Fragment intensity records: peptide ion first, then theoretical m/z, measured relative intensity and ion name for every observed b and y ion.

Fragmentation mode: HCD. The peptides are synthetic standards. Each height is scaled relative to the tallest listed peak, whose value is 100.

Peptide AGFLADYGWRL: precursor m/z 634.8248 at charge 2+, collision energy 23
[
129.066=1.4 b2
132.102=1.0 y1
276.134=67.3 b3
288.203=12.8 y2
389.218=29.8 b4
460.255=20.7 b5
474.282=7.7 y3
497.261=9.2 y8++
531.304=33.5 y4
569.277=14.8 b10++
570.795=15.1 y9++
575.282=11.0 b6
599.306=2.1 y10++
694.367=29.8 y5
738.346=7.0 b7
795.367=2.9 b8
809.394=65.2 y6
880.431=100.0 y7
981.446=2.7 b9
993.515=30.7 y8
1137.548=0.6 b10
1140.584=2.0 y9
1197.605=1.4 y10
]

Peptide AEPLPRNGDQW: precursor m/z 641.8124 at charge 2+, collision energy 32
[
201.087=16.1 b2
205.097=9.1 y1
298.140=7.5 b3
333.156=1.4 y2
411.224=0.8 b4
436.704=6.6 y7++
493.246=1.4 y8++
541.773=18.5 y9++
775.348=2.3 y6
872.401=100.0 y7
950.469=5.7 b9
985.485=7.7 y8
1078.528=3.8 b10
1082.538=36.9 y9
]

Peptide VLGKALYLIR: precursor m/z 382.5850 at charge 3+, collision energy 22
[
175.119=4.7 y1
201.147=1.0 y3++
213.160=53.8 b2
270.181=0.7 b3
282.679=1.6 y4++
288.203=11.4 y2
401.287=18.1 y3
438.787=8.7 y7++
467.298=90.7 y8++
523.840=100.0 y9++
564.350=19.9 y4
582.397=3.6 b6
677.434=15.9 y5
745.461=3.5 b7
748.472=33.5 y6
876.567=0.6 y7
933.588=1.2 y8
]

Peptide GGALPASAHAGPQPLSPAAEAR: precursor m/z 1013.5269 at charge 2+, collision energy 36
[
115.050=2.6 b2
175.119=15.9 y1
186.087=32.8 b3
246.156=33.3 y2
299.171=8.8 b4
375.199=4.9 y3
396.224=3.3 b5
446.236=6.0 y4
467.261=3.0 b6
554.293=4.9 b7
614.326=37.3 y6
625.330=5.8 b8
701.358=33.5 y7
701.365=33.5 y14++
762.389=18.9 b9
780.400=6.1 y16++
814.442=9.3 y8
815.918=3.5 y17++
833.426=14.7 b10
864.445=20.4 y18++
890.448=7.2 b11
911.495=55.3 y9
1039.553=4.3 y10
1115.559=10.6 b13
1136.606=45.6 y11
1193.627=100.0 y12
1264.664=72.8 y13
1401.723=28.0 y14
1472.760=10.2 y15
1559.792=9.4 y16
1630.830=6.9 y17
1727.882=19.7 y18
]

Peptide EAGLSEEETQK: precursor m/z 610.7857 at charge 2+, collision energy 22
[
147.113=8.6 y1
201.087=10.1 b2
258.108=10.7 b3
275.171=4.3 y2
371.193=14.0 b4
376.219=9.4 y3
425.693=2.3 y7++
458.225=4.1 b5
482.235=4.8 y8++
505.262=10.0 y4
510.746=10.9 y9++
546.264=5.6 y10++
587.267=1.3 b6
634.304=20.7 y5
763.347=25.3 y6
850.379=100.0 y7
963.463=4.5 y8
1020.484=22.1 y9
1074.459=1.4 b10
1091.521=1.0 y10
]